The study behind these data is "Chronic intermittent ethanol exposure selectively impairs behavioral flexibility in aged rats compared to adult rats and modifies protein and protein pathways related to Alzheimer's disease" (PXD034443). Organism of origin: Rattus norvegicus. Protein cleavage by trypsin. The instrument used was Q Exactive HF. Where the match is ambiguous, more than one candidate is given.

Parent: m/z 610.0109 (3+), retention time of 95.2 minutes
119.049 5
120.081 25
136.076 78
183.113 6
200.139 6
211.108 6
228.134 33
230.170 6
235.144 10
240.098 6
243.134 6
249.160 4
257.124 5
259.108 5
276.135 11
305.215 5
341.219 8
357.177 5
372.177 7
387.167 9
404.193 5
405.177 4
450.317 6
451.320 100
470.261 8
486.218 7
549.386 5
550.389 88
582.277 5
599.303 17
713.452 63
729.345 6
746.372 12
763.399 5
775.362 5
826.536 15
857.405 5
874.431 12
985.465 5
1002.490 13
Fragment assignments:
451.32  y1
550.39  y2
713.45  y3
826.54  y4
228.13  b2
341.22  b3
470.26  b4
599.30  b5
746.37  b6
874.43  b7
1002.49  b8
211.11  b2-NH3
582.28  b5-NH3
729.35  b6-NH3
857.41  b7-NH3
985.47  b8-NH3
200.14  a2
243.13  internal LE
257.12  internal QQ
276.14  internal FQ
357.18  internal NLE
372.18  internal LEE
387.17  internal EFQ-H2O
404.19  internal FQQ
405.18  internal EFQ
486.22  internal NLEE
120.08  imm(F)
136.08  imm(Y)
305.22  intact tag
Potential peptides:
* LNLEEFQQLYVK[TMTpro] - firm
Mods: a TMTpro tag on K12 | Formula: C79[13C]7H135N17[15N]2O24 | Calculated mass: 1827.0103 Da | Error: +0.3 ppm | Bonds covered: 10 of 11 | Neutral mass: 1827.011 Da | Stretches of unproven order: L1-N2